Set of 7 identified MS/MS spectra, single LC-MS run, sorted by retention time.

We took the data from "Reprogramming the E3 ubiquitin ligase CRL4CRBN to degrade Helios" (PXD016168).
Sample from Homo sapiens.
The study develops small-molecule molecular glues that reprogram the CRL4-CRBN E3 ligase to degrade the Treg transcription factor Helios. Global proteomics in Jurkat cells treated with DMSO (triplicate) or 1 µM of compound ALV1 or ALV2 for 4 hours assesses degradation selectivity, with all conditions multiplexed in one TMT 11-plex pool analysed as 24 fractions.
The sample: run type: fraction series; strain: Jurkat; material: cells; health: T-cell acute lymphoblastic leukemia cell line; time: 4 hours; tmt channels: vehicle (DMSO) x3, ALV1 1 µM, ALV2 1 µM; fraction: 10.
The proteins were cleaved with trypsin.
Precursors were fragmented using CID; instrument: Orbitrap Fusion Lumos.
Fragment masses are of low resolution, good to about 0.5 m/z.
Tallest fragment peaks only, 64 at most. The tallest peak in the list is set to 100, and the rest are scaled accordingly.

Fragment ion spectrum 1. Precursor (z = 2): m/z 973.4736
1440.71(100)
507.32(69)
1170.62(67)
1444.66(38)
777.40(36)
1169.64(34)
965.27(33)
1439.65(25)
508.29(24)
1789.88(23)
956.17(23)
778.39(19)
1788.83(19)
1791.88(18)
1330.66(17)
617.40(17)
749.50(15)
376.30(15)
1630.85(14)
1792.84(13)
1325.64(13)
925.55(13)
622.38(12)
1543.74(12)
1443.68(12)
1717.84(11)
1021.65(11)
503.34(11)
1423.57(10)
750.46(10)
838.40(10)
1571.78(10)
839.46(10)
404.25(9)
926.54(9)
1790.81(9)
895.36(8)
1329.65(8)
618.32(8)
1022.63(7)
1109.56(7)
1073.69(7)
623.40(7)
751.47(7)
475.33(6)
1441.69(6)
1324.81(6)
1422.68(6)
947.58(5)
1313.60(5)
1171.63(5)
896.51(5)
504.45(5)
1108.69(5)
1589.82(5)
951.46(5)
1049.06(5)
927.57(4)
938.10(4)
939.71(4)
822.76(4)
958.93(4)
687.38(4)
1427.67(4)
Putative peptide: [+229.1629]-SSVNC[+57.0215]PFSSQ[+0.9840]DMK[+229.1629]
How sure: 95%
Assignments:
507.32 y2
777.40 b5
1169.64 y8
1439.65 b11
508.29 y2 isotope
778.39 b5 isotope
617.40 b4
749.50 a5
376.30 y1 or a2
925.55 y6
622.38 y3
1443.68 y10
1021.65 b7
503.34 b3
838.40 y5
404.25 b2
926.54 y6 isotope
1329.65 y9
618.32 b4 isotope
1022.63 b7 isotope
623.40 y3 isotope
475.33 a3
1324.81 b10
1422.68 b11-NH3
504.45 b3 isotope
1108.69 b8

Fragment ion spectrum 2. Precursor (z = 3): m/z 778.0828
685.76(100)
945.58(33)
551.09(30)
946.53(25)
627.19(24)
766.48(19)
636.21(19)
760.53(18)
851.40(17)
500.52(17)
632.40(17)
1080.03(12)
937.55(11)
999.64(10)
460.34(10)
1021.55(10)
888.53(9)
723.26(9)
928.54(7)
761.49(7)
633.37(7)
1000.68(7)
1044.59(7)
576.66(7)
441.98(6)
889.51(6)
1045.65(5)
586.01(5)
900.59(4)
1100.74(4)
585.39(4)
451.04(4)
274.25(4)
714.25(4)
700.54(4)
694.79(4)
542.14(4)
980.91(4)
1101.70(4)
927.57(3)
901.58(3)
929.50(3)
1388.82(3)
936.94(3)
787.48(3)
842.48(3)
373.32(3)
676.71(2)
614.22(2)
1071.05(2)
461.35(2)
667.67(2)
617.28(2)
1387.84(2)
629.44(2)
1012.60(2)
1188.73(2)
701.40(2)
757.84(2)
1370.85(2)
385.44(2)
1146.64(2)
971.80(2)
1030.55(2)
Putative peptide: [+229.1629]-QEAAASLVTSTVGQQN[+0.9840]GSVVR
How sure: 90%
Alternatives: [+229.1629]-QEAAASLVTSTVGQQ[+0.9840]NGSVVR (5%)
Assignments, taking the likeliest candidate:
685.76 b12-H2O^2+
945.58 y9
551.09 b9^2+
946.53 y9 isotope
760.53 y7
851.40 b15^2+
500.52 b8^2+
632.40 y6
1080.03 b20^2+
999.64 b8
460.34 y4
888.53 y8
723.26 b13^2+
761.49 y7 isotope
633.37 y6 isotope
1000.68 b8 isotope
1044.59 y10
889.51 y8 isotope
1045.65 y10 isotope
900.59 b7
1100.74 b9
585.39 b10-H2O^2+
274.25 y2
700.54 b5
1101.70 b9 isotope
927.57 y9-H2O
901.58 b7 isotope
936.94 b17^2+
787.48 b6
373.32 y3
461.35 y4 isotope
1387.84 b12
629.44 b4
701.40 b5 isotope

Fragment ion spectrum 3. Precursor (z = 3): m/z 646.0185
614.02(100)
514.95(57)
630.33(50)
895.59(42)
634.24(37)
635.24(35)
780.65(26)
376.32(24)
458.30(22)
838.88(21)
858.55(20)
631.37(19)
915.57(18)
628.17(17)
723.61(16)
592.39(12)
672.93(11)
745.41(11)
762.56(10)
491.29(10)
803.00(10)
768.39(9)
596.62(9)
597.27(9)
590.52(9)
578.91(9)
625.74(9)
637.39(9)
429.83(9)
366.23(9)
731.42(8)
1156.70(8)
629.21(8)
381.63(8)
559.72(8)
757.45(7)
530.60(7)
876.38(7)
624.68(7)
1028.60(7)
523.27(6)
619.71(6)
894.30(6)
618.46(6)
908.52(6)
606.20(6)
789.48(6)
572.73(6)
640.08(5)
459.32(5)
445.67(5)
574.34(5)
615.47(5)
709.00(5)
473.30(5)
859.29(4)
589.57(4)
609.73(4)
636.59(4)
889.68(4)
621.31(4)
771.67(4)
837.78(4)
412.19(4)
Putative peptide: [+229.1629]-AGQC[+57.0215]VIGLQMGTN[+0.9840]K[+229.1629]
How sure: 99%
Assignments:
514.95 b8^2+
376.32 y1
458.30 a3 or b7^2+
858.55 b6
915.57 b7
723.61 b12^2+
592.39 y3
672.93 b11^2+
745.41 b5
491.29 y2
596.62 y9^2+
578.91 b9^2+
429.83 b6^2+
1156.70 b9
1028.60 b8
908.52 y6
574.34 y3-H2O
473.30 y2-H2O

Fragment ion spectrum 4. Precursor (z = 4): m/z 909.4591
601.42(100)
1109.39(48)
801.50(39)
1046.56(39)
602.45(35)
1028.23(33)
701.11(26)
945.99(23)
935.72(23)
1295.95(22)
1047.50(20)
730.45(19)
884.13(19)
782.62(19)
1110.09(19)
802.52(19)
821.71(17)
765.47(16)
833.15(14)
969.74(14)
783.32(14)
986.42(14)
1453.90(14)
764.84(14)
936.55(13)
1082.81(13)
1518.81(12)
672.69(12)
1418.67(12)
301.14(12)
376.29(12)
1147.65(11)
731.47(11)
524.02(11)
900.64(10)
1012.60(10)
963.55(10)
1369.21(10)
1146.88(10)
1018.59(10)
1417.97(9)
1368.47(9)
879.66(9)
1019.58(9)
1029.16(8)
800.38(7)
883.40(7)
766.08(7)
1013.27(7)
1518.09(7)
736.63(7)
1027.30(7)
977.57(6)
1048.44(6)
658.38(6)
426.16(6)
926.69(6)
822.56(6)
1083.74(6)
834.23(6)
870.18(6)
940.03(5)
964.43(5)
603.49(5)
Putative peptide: [+229.1629]-TAQQN[+0.9840]GDTPEAQGLDITTYGESNLVAEPQK[+229.1629]
How sure: 90%
Assignments:
601.42 y3
1109.39 b19-H2O^2+
801.50 y5
1046.56 b8
602.45 y3 isotope
701.11 y11^2+
935.72 b16^2+
1047.50 b8 isotope
730.45 y4
782.62 y12^2+
802.52 y5 isotope
833.15 y13^2+
986.42 b17^2+
1082.81 y18^2+
672.69 y10^2+ or b11^2+
376.29 y1
731.47 y4 isotope
524.02 b8^2+
900.64 y6
1146.88 y19^2+ or b20^2+
1018.59 a8
1417.97 b25^2+
1368.47 b24^2+
1518.09 b27^2+
658.38 b4
926.69 b16-H2O^2+
870.18 b15-H2O^2+
940.03 y15^2+

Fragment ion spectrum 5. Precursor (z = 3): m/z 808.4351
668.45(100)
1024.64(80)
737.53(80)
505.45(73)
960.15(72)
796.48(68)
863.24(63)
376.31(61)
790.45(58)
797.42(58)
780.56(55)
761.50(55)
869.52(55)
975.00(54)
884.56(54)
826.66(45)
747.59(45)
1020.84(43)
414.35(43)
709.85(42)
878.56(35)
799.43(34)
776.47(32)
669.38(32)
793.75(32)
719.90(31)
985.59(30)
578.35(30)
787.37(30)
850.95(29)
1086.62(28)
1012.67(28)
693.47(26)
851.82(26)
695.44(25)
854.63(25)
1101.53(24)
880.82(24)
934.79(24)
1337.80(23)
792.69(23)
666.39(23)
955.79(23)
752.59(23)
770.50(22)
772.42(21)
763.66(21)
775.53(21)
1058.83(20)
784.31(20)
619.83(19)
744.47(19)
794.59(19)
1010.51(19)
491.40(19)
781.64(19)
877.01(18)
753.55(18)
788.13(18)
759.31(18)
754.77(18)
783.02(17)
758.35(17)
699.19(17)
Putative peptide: RIQEIIEQLDVTTSEYEK[+229.1629]
How sure: 99%
Assignments:
668.45 y3
1024.64 b17^2+
505.45 y2
960.15 b16^2+
376.31 y1
884.56 y5
878.56 b15^2+
669.38 y3 isotope
719.90 b12^2+
985.59 y6
1086.62 y7
1337.80 b11
770.50 b13^2+
619.83 b10^2+
1010.51 b8

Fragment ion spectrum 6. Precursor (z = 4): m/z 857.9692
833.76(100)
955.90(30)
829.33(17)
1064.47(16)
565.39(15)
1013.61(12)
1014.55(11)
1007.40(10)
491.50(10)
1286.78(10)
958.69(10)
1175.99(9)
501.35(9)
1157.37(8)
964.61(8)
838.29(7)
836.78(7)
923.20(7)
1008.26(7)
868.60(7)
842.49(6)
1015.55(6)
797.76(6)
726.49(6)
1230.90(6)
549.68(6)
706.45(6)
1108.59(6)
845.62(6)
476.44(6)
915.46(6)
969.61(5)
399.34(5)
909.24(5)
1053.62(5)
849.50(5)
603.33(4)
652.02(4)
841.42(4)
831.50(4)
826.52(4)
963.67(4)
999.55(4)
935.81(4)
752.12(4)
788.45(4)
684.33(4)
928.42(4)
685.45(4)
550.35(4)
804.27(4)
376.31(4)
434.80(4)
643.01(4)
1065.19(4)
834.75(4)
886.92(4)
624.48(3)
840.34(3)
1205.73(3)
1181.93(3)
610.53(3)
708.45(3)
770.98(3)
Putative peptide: [+229.1629]-ASLPQAATFGELSGPLK[+229.1629]PGS[+79.9663]PYRPPVPR
How sure: 95%
Assignments:
833.76 parent-H3PO4^4+
829.33 b15^2+
1064.47 y17^2+ or b17^2+
565.39 y5
1007.40 y16^2+
491.50 y8^2+
958.69 y16-H3PO4^2+
1175.99 b20-H3PO4^2+
501.35 b3
1157.37 y19^2+
868.60 b7
726.49 b5
969.61 b8
1205.73 y10

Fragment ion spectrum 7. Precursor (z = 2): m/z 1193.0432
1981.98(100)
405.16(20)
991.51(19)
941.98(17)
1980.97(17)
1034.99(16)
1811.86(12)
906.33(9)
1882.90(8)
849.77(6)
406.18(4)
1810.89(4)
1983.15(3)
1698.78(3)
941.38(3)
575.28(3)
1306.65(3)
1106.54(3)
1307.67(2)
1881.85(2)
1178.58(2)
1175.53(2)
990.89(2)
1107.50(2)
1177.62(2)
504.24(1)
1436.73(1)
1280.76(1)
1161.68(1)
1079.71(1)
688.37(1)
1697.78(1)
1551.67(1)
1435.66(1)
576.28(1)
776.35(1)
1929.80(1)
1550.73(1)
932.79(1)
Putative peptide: [+229.1629]-AGVSC[+57.0215]C[+57.0215]ELAEEDFLAVSPSD
How sure: 90%
Assignments:
405.16 y4
1980.97 b16
406.18 y4 isotope
1810.89 b14
575.28 y6
1306.65 b10
1106.54 b8
1307.67 b10 isotope
1881.85 b15
1107.50 b8 isotope
1177.62 b9
504.24 y5
688.37 y7
1697.78 b13
1551.67 b12 isotope
1435.66 b11
576.28 y6 isotope
1550.73 b12